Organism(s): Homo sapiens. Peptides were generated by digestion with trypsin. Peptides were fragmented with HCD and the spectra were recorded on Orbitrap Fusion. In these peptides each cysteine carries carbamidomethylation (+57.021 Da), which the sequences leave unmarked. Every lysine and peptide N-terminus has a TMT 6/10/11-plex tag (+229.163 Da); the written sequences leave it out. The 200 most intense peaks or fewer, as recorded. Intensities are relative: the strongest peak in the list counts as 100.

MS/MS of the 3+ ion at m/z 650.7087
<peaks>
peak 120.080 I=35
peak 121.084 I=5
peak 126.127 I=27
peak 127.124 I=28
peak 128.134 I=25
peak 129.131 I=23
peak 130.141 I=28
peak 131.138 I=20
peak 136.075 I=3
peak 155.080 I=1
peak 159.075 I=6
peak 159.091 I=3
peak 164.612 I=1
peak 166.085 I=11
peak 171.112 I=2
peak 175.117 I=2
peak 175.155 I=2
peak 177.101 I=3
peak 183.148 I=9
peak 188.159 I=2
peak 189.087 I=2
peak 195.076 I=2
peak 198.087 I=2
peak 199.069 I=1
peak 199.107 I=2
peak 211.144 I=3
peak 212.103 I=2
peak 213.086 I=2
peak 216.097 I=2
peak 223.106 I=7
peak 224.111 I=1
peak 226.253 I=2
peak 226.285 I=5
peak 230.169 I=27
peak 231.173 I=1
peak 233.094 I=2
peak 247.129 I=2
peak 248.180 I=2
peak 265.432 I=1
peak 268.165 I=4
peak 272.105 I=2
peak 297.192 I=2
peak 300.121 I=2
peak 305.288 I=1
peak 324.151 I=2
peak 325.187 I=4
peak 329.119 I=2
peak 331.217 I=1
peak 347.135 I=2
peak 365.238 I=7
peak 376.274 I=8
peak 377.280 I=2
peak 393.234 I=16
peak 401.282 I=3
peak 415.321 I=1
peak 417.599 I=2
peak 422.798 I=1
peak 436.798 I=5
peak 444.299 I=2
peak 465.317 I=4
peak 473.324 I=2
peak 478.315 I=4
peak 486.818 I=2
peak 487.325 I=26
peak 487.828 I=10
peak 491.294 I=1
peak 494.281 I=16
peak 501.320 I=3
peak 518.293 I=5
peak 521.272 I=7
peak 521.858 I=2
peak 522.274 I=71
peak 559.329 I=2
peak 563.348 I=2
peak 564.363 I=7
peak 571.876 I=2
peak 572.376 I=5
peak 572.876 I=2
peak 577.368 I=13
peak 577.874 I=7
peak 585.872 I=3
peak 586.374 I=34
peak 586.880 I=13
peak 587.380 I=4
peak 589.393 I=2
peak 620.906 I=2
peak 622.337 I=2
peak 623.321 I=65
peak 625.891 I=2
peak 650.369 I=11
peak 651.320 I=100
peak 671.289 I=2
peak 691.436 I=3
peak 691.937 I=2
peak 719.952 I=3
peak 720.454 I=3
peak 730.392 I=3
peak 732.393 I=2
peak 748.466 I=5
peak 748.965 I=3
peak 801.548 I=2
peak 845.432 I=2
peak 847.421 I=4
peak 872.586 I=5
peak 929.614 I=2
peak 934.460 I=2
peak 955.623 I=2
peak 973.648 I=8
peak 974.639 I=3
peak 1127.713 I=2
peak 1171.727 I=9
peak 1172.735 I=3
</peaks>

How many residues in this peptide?
Residues: 15.

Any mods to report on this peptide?
No, none.

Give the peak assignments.
166.085 = y1 +F, 223.106 = y2 +G, 324.151 = y3 +T, 801.548 = b3 +KLT, 401.282 = b3^2, 872.586 = b4 +A, 436.798 = b4^2, 973.648 = b5 +T, 487.325 = b5^2, 1171.727 = b7 +PT, 586.374 = b7^2, 691.436 = b9^2 +PL, 719.952 = b10^2 +G, 748.466 = b11^2 +G, 955.623 = b5-H2O, 478.315 = b5-H2O^2, 577.368 = b7-H2O^2, 625.891 = b8-H2O^2, 268.165 = internal PLG, 325.187 = internal PLGG, 347.135 = internal GGMT, 120.080 = imm. F, 230.169 = intact tag, 126.127 = reporter ion, 127.124 = reporter ion, 128.134 = reporter ion, 129.131 = reporter ion, 130.141 = reporter ion, 131.138 = reporter ion, 121.084 = imm. F 13C, 224.111 = y2 13C, 231.173 = intact tag 13C, 487.828 = b5^2 13C, 577.874 = b7-H2O^2 13C, 586.880 = b7^2 13C, 587.380 = b7^2 13C2, 691.937 = b9^2 13C, 720.454 = b10^2 13C, 748.965 = b11^2 13C, 1172.735 = b7 13C

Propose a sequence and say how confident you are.
KLTATPTPLGGMTGF
How sure: 99%